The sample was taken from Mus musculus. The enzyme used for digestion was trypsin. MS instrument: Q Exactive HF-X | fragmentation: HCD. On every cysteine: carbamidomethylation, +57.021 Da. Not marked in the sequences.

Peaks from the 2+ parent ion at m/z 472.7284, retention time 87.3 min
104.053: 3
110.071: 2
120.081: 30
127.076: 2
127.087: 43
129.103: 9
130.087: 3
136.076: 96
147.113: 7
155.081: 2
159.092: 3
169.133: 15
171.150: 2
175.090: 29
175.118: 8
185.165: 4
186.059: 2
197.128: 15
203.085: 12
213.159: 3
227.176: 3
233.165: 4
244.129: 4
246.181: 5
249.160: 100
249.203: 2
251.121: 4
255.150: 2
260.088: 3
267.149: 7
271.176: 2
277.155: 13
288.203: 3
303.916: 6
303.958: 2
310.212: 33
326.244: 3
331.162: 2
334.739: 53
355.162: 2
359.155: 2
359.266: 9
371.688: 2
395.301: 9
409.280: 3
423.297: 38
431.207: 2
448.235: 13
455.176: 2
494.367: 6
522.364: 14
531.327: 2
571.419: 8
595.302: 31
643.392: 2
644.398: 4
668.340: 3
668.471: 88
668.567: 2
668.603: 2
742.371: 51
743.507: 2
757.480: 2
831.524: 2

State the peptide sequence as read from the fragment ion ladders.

Precursor m/z 472.7284 at 2+ works out to 943.442 Da neutral mass.

y ladder as read from the C-terminus, with water plus a proton (19.018) as the base:
y1 175.118: +156.100 = R
y2 288.203: +113.085 = L/I
y3 448.235: +160.032 = C(+57.02)
y4 595.302: +147.067 = F
y5 742.371: +147.069 = F
The last y ion falls 202.08 short of MH+, which corresponds to a gap, perhaps A + M, or D + S, or T + T

So far the sequence reads <202.08>FFCLR, with masses in place of the unread parts. L is written for L/I.

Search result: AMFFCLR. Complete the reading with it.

202.08 = AM (calculated 202.078)
Calculated mass 943.441 Da; observed 943.442 Da.

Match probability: 99%
Interpreted peaks:
y1: 175.118
y2: 288.203
y3: 448.235
y4: 595.302
y5: 742.371
y5^2: 371.688
b2: 203.085
y2-NH3: 271.176
y3-NH3: 431.207
a2: 175.090
FFC internal: 455.176
immonium M: 104.053
immonium F: 120.081